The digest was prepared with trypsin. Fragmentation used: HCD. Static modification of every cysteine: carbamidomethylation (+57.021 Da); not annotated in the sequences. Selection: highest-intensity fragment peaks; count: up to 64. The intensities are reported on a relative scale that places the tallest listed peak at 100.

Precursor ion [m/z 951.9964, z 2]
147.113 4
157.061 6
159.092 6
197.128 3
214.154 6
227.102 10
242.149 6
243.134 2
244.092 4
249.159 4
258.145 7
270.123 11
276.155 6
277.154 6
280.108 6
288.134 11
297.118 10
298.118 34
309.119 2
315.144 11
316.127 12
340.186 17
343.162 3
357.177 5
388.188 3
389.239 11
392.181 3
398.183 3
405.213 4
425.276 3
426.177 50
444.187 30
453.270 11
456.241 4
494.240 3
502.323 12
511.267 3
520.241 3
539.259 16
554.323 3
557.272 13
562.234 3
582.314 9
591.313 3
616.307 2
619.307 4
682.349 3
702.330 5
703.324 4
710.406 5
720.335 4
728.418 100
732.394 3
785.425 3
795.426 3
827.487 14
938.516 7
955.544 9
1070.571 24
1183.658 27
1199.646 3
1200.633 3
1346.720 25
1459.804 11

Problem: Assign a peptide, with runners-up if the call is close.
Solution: EWQLYLDQVPELLEK
Reliability: very high, 99%

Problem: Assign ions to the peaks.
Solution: y1 = 147.11 | imm W = 159.09 | internal VP = 197.13 | internal QL-28 = 214.15 | internal PE = 227.10 | internal QL = 242.15 | internal EL = 243.13 | internal DQ = 244.09 | internal LY-28 = 249.16 | y2-18 = 258.15 | y2 = 276.16 | internal LY = 277.15 | a2 = 288.13 | b2-18 = 298.12 | internal WQ = 315.14 | b2 = 316.13 | internal PEL = 340.19 | internal DQV = 343.16 | internal LDQ = 357.18 | y3 = 389.24 | internal YLD = 392.18 | internal QLY = 405.21 | b3-18 = 426.18 | b3 = 444.19 | internal PELL = 453.27 | y4 = 502.32 | internal YLDQ = 520.24 | b4-18 = 539.26 | b4 = 557.27 | internal PELLE = 582.31 | b5-18 = 702.33 | y6-18 = 710.41 | b5 = 720.34 | y6 = 728.42 | y13-18(2+) = 785.43 | y7 = 827.49 | y8-17 = 938.52 | y8 = 955.54 | y9 = 1070.57 | y10 = 1183.66 | y11 = 1346.72 | y12 = 1459.80

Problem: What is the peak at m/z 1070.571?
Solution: m/z 1070.571 is y9: the last 9 residues (DQVPELLEK), charge 1+.

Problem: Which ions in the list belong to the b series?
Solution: b2, b3, b4 and b5.

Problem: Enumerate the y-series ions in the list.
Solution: y1, y2, y3, y4, y6, y7, y8, y9, y10, y11 and y12.